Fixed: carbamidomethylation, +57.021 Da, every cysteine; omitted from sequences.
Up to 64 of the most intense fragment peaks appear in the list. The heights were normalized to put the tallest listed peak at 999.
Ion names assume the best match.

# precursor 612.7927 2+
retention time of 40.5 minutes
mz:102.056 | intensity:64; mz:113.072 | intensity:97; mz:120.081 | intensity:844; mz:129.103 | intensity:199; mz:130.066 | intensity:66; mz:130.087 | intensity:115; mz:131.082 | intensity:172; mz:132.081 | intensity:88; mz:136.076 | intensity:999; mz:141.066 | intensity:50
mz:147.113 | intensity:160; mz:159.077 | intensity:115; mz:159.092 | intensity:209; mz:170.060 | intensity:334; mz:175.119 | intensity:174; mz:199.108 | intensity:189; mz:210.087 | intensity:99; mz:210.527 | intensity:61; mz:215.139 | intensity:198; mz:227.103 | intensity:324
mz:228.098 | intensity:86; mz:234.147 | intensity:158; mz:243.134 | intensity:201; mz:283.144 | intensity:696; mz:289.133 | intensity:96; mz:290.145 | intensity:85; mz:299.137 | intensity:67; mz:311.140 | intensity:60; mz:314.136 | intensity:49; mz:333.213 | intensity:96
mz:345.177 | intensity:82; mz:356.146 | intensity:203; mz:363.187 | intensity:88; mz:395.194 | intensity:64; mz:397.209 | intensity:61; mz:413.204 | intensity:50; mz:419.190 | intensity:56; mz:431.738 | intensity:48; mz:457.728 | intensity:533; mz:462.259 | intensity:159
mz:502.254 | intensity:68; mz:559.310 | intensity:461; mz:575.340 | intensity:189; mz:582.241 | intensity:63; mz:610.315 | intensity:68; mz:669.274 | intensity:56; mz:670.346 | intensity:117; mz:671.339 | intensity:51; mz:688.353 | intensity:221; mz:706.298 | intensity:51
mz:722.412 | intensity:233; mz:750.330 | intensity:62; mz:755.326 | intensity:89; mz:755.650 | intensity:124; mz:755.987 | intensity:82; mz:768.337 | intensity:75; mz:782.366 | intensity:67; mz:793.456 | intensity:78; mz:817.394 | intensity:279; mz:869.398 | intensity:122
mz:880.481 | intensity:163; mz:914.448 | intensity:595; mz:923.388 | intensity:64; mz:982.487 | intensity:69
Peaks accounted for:
ion	m/z
y1	147.11
y3	333.21
y4	462.26
y5	559.31
y6	688.35
y7	817.39
y8	914.45
y8++	457.73
b2	311.14
y1-H2O	129.10
y1-NH3	130.09
y6-H2O	670.35
a2	283.14
int PE-CO	199.11
int PE	227.10
int PES	314.14
int PEE	356.15
int PESV	413.20
int PEEPE	582.24
int PEEPES	669.27
immonium E	102.06
immonium F	120.08
immonium Y	136.08
Ranked matches:
- FYPEEPESVK 99%
Mods: none
Error: -0.1 ppm
Cleavages seen: 7 of 9
From protein: Peptidase, M16 family (CD630_26600, Q182Z3)
Location: 236-245
Residues whose order the peaks leave open: F1-Y2, S8-V9

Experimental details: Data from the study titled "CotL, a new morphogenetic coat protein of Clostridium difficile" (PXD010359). Derived from Clostridioides difficile 630. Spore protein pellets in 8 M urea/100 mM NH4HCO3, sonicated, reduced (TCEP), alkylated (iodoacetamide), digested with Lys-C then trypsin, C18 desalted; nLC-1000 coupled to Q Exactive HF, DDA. Peptides were produced with trypsin as the protease. The peptide ions were fragmented by HCD; the mass spectrometer was Q Exactive HF.